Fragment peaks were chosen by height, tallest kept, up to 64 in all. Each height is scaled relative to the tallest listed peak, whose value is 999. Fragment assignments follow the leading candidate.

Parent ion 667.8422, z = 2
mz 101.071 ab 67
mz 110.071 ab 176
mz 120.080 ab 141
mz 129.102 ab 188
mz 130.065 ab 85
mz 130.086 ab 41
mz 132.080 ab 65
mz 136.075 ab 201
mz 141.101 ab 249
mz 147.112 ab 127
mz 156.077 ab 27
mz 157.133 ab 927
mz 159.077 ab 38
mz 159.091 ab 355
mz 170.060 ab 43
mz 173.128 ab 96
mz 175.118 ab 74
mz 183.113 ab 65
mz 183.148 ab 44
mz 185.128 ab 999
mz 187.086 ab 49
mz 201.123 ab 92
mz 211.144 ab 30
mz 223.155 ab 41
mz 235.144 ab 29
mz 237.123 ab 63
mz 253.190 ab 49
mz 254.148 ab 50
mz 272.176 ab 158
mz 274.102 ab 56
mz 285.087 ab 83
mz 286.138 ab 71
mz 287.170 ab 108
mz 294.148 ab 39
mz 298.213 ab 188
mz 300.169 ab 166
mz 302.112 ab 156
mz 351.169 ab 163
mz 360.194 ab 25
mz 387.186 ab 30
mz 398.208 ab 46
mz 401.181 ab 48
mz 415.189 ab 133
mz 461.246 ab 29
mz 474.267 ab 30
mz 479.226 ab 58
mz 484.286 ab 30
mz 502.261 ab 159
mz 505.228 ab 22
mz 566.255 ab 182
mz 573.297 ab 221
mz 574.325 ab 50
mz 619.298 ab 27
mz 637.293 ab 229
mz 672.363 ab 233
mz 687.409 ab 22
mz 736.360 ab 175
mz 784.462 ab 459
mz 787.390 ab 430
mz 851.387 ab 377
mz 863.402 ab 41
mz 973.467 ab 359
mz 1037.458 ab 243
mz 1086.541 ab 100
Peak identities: 147.112 [y1]; 294.148 [y2]; 351.169 [y3]; 479.226 [y4]; 566.255 [y5]; 637.293 [y6]; 736.360 [y7]; 851.387 [y8]; 1037.458 [y9]; 185.128 [b2]; 298.213 [b3]; 484.286 [b4]; 129.102 [y1-H2O]; 130.086 [y1-NH3]; 287.170 [y3-CH4SO]; 502.261 [y5-CH4SO]; 573.297 [y6-CH4SO]; 672.363 [y7-CH4SO]; 787.390 [y8-CH4SO]; 973.467 [y9-CH4SO]; 157.133 [a2]; 159.077 [int. AS]; 272.176 [int. IW-CO]; 286.138 [int. DVA]; 300.169 [int. IW]; 302.112 [int. WD]; 401.181 [int. WDV]; 101.071 [imm. Q]; 159.091 [imm. W]
Candidate peptides: {"AIIWDVASQGM[+15.9949]K": "near certain"}
Molecular formula: C59H95N15O18S
Calculated mass: 1333.6700 Da
Backbone bonds with an ion: 10 of 11
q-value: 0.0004
Precursor neutral mass: 1333.670 Da

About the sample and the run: Peptides were generated by digestion with trypsin. For these measurements the instrument was Q Exactive. These are deconvoluted peaks, so an ion of higher charge, the precursor included, can appear at its 1+ m/z.